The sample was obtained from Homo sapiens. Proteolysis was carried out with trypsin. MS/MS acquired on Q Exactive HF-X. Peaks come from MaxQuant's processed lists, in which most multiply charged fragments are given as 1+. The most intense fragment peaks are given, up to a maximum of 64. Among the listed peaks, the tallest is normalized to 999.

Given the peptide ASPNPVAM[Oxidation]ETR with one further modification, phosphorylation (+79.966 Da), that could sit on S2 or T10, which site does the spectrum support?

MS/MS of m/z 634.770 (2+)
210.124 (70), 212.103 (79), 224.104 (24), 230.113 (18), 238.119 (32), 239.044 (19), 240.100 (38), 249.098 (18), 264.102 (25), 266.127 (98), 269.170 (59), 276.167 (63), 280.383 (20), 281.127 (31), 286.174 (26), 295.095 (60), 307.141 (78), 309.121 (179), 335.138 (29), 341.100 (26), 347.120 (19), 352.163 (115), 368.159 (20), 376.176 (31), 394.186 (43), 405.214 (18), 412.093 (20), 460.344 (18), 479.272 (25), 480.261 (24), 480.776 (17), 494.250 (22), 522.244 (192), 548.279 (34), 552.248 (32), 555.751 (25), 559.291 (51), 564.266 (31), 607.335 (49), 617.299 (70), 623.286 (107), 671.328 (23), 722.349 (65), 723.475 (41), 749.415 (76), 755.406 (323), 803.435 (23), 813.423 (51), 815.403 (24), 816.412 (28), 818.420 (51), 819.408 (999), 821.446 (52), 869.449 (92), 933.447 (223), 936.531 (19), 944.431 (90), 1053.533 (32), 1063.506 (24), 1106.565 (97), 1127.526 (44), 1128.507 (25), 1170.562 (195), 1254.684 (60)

Take y5 at 623.286, y7 at 819.408 and y8 at 933.447: this evidence fits S2 and not T10. The site is S2, and the peptide is written AS[Phospho]PNPVAM[Oxidation]ETR.

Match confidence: 99%
Fragment ions: b3-H3PO4 = 238.12, b2 = 239.04, y2 = 276.17, b4-H3PO4 = 352.16, y3 = 405.21, b6-H3PO4 = 548.28, y4 = 552.25, y5-CH4SO = 559.29, y5 = 623.29, y6 = 722.35, y7-CH4SO = 755.41, y7 = 819.41, y8-CH4SO = 869.45, y8 = 933.45